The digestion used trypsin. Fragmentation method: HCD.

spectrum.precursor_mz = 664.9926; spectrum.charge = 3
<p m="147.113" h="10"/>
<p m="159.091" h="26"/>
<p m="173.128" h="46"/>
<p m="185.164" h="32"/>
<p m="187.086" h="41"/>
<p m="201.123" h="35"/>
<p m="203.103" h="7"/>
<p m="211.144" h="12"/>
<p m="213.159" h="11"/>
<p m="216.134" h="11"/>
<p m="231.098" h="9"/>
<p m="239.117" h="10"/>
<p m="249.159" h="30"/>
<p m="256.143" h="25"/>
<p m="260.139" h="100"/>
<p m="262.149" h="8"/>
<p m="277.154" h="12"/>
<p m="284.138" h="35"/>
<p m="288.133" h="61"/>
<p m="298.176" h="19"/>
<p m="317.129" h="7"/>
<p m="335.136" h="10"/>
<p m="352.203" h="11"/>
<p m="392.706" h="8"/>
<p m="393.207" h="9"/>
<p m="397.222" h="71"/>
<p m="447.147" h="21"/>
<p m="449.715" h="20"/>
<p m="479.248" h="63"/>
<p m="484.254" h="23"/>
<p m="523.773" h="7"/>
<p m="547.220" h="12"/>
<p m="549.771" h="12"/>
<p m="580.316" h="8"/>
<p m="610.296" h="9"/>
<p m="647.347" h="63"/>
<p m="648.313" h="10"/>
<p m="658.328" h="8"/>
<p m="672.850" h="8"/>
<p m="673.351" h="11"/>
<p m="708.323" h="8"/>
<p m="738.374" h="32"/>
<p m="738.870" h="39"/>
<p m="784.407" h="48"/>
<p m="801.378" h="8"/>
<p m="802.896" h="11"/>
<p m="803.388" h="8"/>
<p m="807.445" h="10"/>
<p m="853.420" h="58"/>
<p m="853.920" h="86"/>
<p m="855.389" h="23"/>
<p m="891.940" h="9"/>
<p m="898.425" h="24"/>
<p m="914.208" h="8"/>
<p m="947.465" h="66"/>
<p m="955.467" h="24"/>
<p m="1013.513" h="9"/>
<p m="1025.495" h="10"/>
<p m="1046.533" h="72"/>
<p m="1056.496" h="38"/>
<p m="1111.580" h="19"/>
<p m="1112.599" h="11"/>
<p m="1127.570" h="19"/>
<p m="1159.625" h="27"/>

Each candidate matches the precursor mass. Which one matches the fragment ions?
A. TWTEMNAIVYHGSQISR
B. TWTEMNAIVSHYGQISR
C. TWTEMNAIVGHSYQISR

TWTEMNAIVYHGSQISR (A). Totals of matched b and y ions: 14 for A, 11 for B and 11 for C.

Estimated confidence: 0.99
Ion assignments: 159.091 W immonium, 260.139 a2, 262.149 y2, 288.133 b2, 317.129 internal MNA, 392.706 y7 2+, 523.773 y9 2+, 580.316 y10 2+, 647.347 y6, 672.850 y12 2+, 673.351 y12 2+ iso1, 738.374 y13 2+, 738.870 y13 2+ iso1, 784.407 y7, 802.896 y14 2+, 853.420 y15 2+, 853.920 y15 2+ iso1, 947.465 y8, 1046.533 y9, 1159.625 y10